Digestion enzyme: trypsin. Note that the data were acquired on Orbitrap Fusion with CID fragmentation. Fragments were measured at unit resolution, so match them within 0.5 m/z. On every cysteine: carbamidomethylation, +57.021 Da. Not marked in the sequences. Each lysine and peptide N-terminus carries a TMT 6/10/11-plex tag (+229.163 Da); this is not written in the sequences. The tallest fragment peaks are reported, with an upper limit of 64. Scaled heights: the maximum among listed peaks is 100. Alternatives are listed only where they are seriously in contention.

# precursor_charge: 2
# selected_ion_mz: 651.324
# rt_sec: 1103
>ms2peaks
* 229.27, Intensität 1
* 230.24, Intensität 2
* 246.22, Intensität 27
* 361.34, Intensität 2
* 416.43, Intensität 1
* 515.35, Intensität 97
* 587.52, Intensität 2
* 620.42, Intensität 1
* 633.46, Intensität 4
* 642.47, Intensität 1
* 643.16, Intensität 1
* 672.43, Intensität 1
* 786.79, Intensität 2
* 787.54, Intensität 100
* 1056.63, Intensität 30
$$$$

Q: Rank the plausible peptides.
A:
* WQQDPGDAR (99%)

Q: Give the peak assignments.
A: 229.27 (y2-NH3) | 246.22 (y2) | 361.34 (y3) | 416.43 (b1) | 515.35 (y5) | 787.54 (b4) | 1056.63 (b7)